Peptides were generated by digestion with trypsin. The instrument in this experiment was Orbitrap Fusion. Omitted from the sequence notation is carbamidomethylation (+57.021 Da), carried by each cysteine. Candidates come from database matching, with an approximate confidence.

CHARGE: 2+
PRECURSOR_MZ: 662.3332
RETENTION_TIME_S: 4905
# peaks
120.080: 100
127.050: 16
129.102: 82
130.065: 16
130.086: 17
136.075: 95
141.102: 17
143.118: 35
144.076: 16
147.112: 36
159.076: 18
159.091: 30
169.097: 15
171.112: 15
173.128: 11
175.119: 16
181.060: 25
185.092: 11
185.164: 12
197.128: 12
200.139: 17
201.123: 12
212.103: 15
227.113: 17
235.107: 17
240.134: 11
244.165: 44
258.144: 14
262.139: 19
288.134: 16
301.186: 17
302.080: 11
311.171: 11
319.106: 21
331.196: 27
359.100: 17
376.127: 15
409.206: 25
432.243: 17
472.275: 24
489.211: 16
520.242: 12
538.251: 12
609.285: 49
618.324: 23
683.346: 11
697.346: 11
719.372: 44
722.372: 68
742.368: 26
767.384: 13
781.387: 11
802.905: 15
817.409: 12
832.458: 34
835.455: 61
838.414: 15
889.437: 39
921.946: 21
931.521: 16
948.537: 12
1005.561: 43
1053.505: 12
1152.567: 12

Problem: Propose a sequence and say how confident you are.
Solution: NM(+15.99)NLLLAEFDK
P(correct): 99%
Alternative assignments: none found

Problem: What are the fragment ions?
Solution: 120.08 [imm F], 129.10 [y1-H2O], 722.37 [y6], 835.46 [y7], 609.29 [y5], 147.11 [y1], 409.21 [y3], 262.14 [y2], 359.10 [b3-NH3], 130.09 [y1-NH3], 489.21 [b4], 376.13 [b3], 948.54 [y8], 520.24 [y4-H2O], 538.25 [y4]

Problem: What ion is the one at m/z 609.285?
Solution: That peak, m/z 609.285, is y5: the last 5 residues (AEFDK), charge 1+.

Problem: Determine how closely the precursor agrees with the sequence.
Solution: -1.7 ppm, based on a calculated m/z of 662.3343.

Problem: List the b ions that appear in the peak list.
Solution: b3 and b4.

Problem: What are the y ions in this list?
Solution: y1, y2, y3, y4, y5, y6, y7 and y8.